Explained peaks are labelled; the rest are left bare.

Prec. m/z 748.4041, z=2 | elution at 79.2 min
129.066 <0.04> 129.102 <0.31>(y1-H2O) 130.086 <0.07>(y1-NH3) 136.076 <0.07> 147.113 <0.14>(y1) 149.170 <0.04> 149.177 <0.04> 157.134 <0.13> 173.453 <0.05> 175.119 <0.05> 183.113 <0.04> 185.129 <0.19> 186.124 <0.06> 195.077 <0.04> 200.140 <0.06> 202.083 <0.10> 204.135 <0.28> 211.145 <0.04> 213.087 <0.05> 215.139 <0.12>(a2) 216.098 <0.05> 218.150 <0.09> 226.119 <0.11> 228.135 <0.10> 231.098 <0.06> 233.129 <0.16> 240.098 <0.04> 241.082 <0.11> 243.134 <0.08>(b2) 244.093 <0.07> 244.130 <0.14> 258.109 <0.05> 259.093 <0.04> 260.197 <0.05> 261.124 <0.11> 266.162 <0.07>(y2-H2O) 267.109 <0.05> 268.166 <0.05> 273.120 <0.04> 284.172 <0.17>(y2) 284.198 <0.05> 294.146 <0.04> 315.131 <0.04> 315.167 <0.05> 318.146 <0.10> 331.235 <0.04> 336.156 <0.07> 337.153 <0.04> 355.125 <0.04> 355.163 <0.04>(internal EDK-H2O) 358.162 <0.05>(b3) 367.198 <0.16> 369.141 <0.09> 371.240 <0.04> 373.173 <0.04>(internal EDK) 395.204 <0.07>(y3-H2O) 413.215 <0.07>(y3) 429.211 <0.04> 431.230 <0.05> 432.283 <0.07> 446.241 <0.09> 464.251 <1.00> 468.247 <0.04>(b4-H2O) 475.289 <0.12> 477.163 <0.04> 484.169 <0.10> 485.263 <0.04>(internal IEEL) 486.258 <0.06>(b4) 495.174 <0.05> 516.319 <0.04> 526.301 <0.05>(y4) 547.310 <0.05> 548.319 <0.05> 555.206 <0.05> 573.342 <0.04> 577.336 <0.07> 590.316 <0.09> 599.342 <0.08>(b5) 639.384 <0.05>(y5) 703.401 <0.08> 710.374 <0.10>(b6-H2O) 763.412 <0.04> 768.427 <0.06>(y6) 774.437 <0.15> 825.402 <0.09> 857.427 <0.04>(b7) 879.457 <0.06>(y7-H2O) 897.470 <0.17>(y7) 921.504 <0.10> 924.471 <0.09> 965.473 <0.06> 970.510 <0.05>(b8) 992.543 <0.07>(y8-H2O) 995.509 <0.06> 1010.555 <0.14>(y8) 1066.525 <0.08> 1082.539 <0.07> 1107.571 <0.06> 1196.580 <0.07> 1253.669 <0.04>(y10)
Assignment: IEDKIEELIEHK
Conf.: 99%
PTMs: none
Chemical formula: C66H110N16O23
Monoisotopic mass: 1494.7930 Da
Precursor error: +0.4 ppm
Cleavages seen: 10 of 11
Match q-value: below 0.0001
Protein match: Ribosome maturation factor RimP (rimP, D5RDJ4)
Residues: 63-74
Species: Fusobacterium nucleatum
Precursor neutral mass: 1494.794 Da
Probable co-eluting peptide: LAINSAVDYDTIAK/2 at m/z 747.40, with b2 (185.129), y2 (218.150), y3 (331.235), y4 (432.283), y5 (547.310), y7 (825.402), y8 (924.471), y9 (995.509), y10 (1082.539), y11 (1196.580)

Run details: The sample comes from Fusobacterium nucleatum subsp. nucleatum ATCC 23726. Protease: trypsin. Peptides were fragmented with HCD and the spectra were recorded on Orbitrap Fusion.